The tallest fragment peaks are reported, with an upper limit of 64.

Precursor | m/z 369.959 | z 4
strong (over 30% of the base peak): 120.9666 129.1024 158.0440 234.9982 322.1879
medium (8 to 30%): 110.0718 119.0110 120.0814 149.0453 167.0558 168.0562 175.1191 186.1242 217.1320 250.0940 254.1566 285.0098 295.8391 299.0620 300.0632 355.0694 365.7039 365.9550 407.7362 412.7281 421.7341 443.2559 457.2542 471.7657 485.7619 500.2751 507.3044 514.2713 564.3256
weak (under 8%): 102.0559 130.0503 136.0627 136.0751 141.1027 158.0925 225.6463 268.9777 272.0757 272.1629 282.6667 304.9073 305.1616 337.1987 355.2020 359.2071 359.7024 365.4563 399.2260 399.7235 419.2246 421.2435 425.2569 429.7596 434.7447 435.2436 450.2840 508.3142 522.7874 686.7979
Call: [Acetyl]-SKRGRGGTAGGKFR
Certainty: near certain, 99%
Elemental formula: C61H105N25O18; Bond coverage: 8 of 13; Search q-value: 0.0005; From protein: Large ribosomal subunit protein uL14 (HERILL_LOCUS950, A0A7R8UBA6); Location: 2-15; Organism: Hermetia illucens; Precursor neutral mass: 1475.807 Da; Stretches of unproven order: K2-R3, G4-T8
Annotated peaks:
102.0559,a1
120.0814,imm(F)
130.0503,b1
158.0925,y1-NH3
175.1191,y1
217.1320,y3-NH3++
225.6463,y3++
254.1566,y4++
282.6667,y5++
305.1616,y2-NH3
322.1879,y2
355.2020,y11+++
359.7024,y7-H2O++
365.4563,p-H2O++++
365.7039,p-NH3++++
365.9550,p-NH3++++ M+1
412.7281,b8-H2O++
421.7341,b8++
450.2840,y3
457.2542,b9++
485.7619,b10++
507.3044,y4
514.2713,b11++
564.3256,y5

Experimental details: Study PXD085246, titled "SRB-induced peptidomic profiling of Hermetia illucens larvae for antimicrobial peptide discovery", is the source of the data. Origin (species): Hermetia illucens. The sample: material: whole larvae; time: fifth-instar larvae, 24 h after challenge; treatment: untreated control; extract: 8 M urea lysate, ultrafiltration filtrate (peptides). Protease: none. Instrument used: Q Exactive HF-X. Fragmentation used: HCD.